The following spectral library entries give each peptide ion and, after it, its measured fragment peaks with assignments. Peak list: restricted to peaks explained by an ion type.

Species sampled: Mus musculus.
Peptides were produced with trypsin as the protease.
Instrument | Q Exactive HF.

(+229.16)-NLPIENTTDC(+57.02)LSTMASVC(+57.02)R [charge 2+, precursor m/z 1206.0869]
1955.8744 (rel. 5) y17 13C
1954.8748 (rel. 4) y17
1744.7238 (rel. 2) y15
1615.6833 (rel. 4) y14
1501.6393 (rel. 2) y13
1400.5991 (rel. 2) y12
1299.5432 (rel. 3) y11
1227.6459 (rel. 3) b9
1184.5237 (rel. 17) y10
1166.5115 (rel. 1) y10-H2O
1024.4955 (rel. 3) y9
1011.5683 (rel. 2) b7
911.4080 (rel. 6) y8
910.5189 (rel. 4) b6
824.3776 (rel. 3) y7
796.4788 (rel. 6) b5
768.4816 (rel. 2) a5
723.3282 (rel. 4) y6
667.4349 (rel. 9) b4
639.4406 (rel. 4) a4
592.2872 (rel. 4) y5
554.3511 (rel. 6) b3
521.2541 (rel. 4) y4
457.2979 (rel. 39) b2
454.2302 (rel. 2) int(PIEN)
429.3030 (rel. 37) a2
344.2134 (rel. 100) b1
340.1867 (rel. 3) int(PIE)
335.1496 (rel. 4) y2
318.1237 (rel. 7) y2-NH3
316.2185 (rel. 19) a1
230.1705 (rel. 45) intact tag
216.0985 (rel. 1) int(NT)
211.1445 (rel. 5) int(LP)
183.1494 (rel. 9) int(LP-CO)
175.1192 (rel. 12) y1
158.0927 (rel. 3) y1-NH3
133.0434 (rel. 4) C(cam) immonium
112.0875 (rel. 2) R-NH3 immonium
ID confidence: 99%